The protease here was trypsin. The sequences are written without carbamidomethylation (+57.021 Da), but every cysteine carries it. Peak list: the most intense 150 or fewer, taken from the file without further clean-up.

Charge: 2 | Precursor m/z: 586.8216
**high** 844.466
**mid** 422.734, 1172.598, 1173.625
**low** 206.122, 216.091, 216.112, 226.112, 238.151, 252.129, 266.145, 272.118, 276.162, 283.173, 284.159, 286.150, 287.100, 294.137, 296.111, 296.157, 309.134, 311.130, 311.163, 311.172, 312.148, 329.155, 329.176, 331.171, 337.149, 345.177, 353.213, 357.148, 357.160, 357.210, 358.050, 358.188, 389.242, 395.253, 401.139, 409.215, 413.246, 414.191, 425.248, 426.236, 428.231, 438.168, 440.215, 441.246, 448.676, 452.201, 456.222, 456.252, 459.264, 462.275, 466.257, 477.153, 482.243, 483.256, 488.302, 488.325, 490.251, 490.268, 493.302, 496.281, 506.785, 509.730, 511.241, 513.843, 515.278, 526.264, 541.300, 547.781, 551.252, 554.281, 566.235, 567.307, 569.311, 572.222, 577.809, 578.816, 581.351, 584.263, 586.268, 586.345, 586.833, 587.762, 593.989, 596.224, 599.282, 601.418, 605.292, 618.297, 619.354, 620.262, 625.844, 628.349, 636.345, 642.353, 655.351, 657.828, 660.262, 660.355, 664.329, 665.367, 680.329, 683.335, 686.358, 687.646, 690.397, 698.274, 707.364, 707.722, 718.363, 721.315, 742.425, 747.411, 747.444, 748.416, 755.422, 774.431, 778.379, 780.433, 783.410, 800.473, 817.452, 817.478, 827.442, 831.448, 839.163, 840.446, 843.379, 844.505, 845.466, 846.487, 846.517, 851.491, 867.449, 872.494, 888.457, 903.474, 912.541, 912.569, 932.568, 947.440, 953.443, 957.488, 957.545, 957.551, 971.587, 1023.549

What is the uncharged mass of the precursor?
The expression (m/z − 1.00728) × 2 evaluates to 1171.629 Da.

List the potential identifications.
  NTLPGAMVLTR	0.99

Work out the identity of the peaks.
276.16 y2, 389.24 y3, 488.33 y4, 619.35 y5, 690.40 y6, 747.41 y7, 844.47 y8, 422.73 y8²⁺, 957.55 y9, 329.18 b3, 426.24 b4, 483.26 b5, 554.28 b6, 827.44 y8-NH3, 311.17 b3-H2O, 312.15 b3-NH3, 577.81 prec-H2O²⁺, 456.22 int. PGAMV, 569.31 int. PGAMVL, 748.42 y7+i, 845.47 y8+i